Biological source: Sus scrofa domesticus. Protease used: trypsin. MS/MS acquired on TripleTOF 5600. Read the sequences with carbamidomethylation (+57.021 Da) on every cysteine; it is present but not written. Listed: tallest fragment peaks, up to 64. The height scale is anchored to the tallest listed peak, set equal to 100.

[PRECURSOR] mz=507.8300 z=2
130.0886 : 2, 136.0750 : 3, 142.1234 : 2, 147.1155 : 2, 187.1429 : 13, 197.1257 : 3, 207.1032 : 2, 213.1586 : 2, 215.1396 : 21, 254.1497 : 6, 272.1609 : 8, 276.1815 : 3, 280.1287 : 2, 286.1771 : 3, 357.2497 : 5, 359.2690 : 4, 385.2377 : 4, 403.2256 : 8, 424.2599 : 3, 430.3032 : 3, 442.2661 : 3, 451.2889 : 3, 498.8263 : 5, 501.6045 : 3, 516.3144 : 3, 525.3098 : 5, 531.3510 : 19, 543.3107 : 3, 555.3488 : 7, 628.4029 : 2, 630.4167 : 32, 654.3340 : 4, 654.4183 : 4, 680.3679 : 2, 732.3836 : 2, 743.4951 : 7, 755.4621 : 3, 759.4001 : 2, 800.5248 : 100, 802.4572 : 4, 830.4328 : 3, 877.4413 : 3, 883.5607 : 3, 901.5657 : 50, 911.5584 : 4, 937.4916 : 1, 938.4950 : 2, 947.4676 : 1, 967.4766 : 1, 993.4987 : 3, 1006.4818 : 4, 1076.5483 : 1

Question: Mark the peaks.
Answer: 147.1155 y1+ +K | 359.2690 y3+ +LV | 430.3032 y4+ +A | 531.3510 y5+ +T | 630.4167 y6+ +V | 743.4951 y7+ +I | 800.5248 y8+ +G | 901.5657 y9+ +T | 451.2889 y9++ | 215.1396 b2+ +IT | 272.1609 b3+ +G | 385.2377 b4+ +I | 130.0886 y1-NH3+ | 883.5607 y9-H2O+ | 197.1257 b2-H2O+ | 254.1497 b3-H2O+ | 187.1429 a2+ | 357.2497 a4+ | 498.8263 parent-H2O++ | 213.1586 int. IV | 286.1771 int. TAL

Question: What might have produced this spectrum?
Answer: ITGIVTALVK
Chance of being right: 99%

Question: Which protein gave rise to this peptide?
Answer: Fibrous sheath interacting protein 2 (FSIP2, A0A8W4FAN8), residues 5000 to 5009; it is shared, with other genes numbering 2.

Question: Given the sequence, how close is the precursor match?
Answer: -3.0 ppm, based on a calculated m/z of 507.8315.

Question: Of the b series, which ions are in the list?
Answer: b2, b3 and b4.

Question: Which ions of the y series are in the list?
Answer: y1, y3, y4, y5, y6, y7, y8 and y9.